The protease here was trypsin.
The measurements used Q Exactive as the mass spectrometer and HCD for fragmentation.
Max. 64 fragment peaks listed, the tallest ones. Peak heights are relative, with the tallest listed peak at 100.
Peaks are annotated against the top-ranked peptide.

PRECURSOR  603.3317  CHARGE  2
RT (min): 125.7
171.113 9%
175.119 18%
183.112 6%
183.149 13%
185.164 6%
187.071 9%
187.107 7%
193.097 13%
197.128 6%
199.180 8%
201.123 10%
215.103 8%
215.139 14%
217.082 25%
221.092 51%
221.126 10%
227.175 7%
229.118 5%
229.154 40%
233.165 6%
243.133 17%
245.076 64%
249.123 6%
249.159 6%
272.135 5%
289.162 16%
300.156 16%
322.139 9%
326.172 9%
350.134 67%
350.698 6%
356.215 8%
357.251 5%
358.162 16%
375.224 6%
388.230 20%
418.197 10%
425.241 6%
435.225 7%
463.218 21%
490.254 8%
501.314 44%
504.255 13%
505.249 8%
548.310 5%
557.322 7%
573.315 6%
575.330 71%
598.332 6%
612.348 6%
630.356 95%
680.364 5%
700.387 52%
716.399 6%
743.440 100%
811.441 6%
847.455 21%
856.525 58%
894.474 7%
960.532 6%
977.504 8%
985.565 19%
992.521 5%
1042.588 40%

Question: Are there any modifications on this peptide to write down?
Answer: No, nothing to report.

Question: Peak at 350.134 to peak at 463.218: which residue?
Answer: That is a gap of 113.084, so it matches leucine or isoleucine (L/I) (residue mass 113.084).

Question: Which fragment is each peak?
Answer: 175.119 -> y(1)+ | 289.162 -> y(2)+ | 388.230 -> y(3)+ | 501.314 -> y(4)+ | 630.356 -> y(5)+ | 743.440 -> y(6)+ | 856.525 -> y(7)+ | 985.565 -> y(8)+ | 1042.588 -> y(9)+ | 221.092 -> b(2)+ | 350.134 -> b(3)+ | 463.218 -> b(4)+ | 272.135 -> y(2)-NH3+ | 612.348 -> y(5)-H2O+ | 193.097 -> a(2)+ | 322.139 -> a(3)+ | 435.225 -> a(4)+ | 187.071 -> internal GE | 199.180 -> internal LL-CO | 215.139 -> internal EL-CO | 227.175 -> internal LL | 243.133 -> internal EL | 300.156 -> internal GEL | 356.215 -> internal ELL

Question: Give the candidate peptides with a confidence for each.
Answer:
1. YGELLELVNR, probability 99%

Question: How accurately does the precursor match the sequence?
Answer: The m/z calculates to 603.3299, so the error is +3.0 ppm.